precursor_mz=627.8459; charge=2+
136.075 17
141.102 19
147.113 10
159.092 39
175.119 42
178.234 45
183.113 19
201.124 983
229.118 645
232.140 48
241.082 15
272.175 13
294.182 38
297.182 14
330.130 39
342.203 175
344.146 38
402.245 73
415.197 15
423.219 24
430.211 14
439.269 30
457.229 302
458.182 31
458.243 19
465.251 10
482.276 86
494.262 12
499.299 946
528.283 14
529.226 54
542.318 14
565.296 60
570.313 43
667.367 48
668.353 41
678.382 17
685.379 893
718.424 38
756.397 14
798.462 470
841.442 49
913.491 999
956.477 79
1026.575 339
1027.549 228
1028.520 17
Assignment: DIIDIWPGLGR (99%)
Modifications: none
Calculated monoisotopic mass: 1253.6768 Da
Error: +0.3 ppm
Intensity explained: 86%
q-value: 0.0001
Measured neutral mass: 1253.677 Da
Order taken from the database: D1-I2, G8-L9
Interpreted peaks: 913.49 [y8] | 201.12 [a2] | 499.30 [y5] | 685.38 [y6] | 229.12 [b2] | 798.46 [y7] | 1026.58 [y9] | 457.23 [b4] | 342.20 [b3] | 482.28 [y5-NH3] | 402.25 [y4] | 232.14 [y2] | 570.31 [b5] | 175.12 [y1] | 668.35 [y6-NH3] | 159.09 [Imm-W] | 415.20 [internal DIW] | 542.32 [a5] | 528.28 [internal IDIW] | 756.40 [b6]

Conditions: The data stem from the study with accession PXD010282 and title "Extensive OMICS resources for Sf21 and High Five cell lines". Species in the dataset: Spodoptera frugiperda and Trichoplusia ni. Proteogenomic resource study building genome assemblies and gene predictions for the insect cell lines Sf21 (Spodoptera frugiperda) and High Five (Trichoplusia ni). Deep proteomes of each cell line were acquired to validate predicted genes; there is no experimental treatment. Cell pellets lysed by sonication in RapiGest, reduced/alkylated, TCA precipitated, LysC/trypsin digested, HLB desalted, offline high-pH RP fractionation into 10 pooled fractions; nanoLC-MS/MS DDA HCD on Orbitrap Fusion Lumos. Protease used: trypsin. Charge deconvolution was applied to those fragments whose charge was readable.